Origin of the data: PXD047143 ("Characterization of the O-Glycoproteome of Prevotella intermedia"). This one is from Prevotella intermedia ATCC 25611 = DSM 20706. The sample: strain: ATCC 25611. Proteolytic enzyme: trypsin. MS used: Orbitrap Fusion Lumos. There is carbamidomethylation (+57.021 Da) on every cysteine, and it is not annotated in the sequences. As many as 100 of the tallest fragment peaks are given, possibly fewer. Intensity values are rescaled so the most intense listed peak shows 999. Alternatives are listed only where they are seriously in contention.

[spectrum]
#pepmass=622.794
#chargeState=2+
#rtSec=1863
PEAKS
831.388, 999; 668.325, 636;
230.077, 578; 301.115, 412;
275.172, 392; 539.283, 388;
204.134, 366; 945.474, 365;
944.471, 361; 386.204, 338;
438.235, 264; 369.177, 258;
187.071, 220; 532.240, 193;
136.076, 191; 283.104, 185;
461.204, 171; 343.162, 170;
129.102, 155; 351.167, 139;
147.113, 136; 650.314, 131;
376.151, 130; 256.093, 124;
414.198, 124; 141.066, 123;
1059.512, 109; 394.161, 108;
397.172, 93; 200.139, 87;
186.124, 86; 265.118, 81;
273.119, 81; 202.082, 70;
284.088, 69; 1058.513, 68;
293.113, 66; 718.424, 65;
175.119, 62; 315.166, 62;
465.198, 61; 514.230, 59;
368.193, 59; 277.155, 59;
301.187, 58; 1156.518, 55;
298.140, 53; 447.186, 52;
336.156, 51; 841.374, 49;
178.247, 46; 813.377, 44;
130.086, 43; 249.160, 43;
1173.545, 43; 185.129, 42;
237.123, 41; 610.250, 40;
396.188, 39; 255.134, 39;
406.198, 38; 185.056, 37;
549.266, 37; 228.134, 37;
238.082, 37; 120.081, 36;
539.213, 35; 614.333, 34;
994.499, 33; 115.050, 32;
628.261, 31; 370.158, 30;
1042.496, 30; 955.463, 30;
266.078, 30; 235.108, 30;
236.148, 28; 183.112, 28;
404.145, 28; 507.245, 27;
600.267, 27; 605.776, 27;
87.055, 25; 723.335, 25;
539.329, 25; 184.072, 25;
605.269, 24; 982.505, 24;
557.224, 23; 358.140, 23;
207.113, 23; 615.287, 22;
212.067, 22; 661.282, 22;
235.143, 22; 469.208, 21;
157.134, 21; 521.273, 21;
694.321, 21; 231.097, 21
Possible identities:
- ADNLYETYAGK, probability 0.99
Mods: none
Elemental formula: C55H81N13O20
Matched intensity: 75%
Backbone bonds with an ion: 10 of 10
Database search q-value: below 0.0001
Stretches of unproven order: none
Fragment annotation:
* 831.388 = y7
* 668.325 = y6
* 230.077 = internal DN
* 301.115 = b3
* 275.172 = y3
* 539.283 = y5
* 204.134 = y2
* 945.474 = y8+i
* 944.471 = y8
* 386.204 = a4
* 438.235 = y4
* 187.071 = b2
* 136.076 = immonium Y
* 283.104 = b3-H2O
* 343.162 = internal DNL
* 129.102 = y1-H2O
* 147.113 = y1
* 650.314 = y6-H2O
* 376.151 = internal YET-H2O
* 414.198 = b4
* 394.161 = internal YET
* 397.172 = b4-NH3
* 200.139 = internal NL-CO
* 186.124 = y2-H2O
* 265.118 = internal TY
* 273.119 = a3
* 202.082 = internal DN-CO
* 284.088 = b3-NH3
* 1058.513 = y9
* 293.113 = internal YE
* 465.198 = internal ETYA
* 277.155 = internal LY
* 1156.518 = y10-NH3
* 336.156 = internal TYA
* 813.377 = y7-H2O
* 130.086 = y1-NH3
* 249.160 = internal LY-CO
* 1173.545 = y10
* 237.123 = internal TY-CO
* 396.188 = b4-H2O
* 406.198 = internal LYE
* 228.134 = internal NL
* 235.108 = internal YA
* 507.245 = internal LYET
* 87.055 = immonium N
* 557.224 = internal YETY
* 207.113 = internal YA-CO
* 521.273 = y5-H2O
* 231.097 = internal ET